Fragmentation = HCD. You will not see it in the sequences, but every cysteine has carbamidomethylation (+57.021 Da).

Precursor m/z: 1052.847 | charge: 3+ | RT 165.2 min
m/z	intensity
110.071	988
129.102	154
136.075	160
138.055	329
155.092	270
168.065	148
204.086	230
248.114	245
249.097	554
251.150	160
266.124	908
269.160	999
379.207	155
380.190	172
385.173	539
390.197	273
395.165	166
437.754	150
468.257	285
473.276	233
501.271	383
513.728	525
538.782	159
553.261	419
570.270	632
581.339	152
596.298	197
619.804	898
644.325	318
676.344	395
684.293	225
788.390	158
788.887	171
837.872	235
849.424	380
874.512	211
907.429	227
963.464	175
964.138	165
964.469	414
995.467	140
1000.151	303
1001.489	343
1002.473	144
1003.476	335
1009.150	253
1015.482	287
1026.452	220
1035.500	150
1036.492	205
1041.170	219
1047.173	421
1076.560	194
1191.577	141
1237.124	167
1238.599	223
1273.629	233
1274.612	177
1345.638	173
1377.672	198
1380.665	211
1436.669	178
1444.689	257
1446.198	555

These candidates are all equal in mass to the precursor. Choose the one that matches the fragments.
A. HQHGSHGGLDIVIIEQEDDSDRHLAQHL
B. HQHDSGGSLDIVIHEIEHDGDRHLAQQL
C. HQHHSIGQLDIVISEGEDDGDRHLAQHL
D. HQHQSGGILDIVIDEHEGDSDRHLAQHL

Answer: A

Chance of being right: 0.99
Marked peaks: 110.071: H immonium, 248.114: b2-H2O, 249.097: b2-NH3, 251.150: y2-H2O, 266.124: b2, 269.160: y2, 379.207: y3-H2O, 380.190: y3-NH3, 385.173: b3-H2O, 437.754: y7^2+, 468.257: y4, 513.728: b10^2+, 538.782: y9^2+, 570.270: b11^2+, 581.339: y5, 596.298: y10^2+, 619.804: b12^2+, 676.344: b13^2+, 684.293: b6, 837.872: y14-H2O^2+, 964.469: y26^3+, 1026.452: b10, 1047.173: precursor-NH3^3+, 1076.560: y9, 1191.577: y10, 1237.124: y22^2+, 1238.599: b12, 1377.672: y25^2+, 1380.665: b25^2+, 1444.689: b26^2+, 1446.198: y26^2+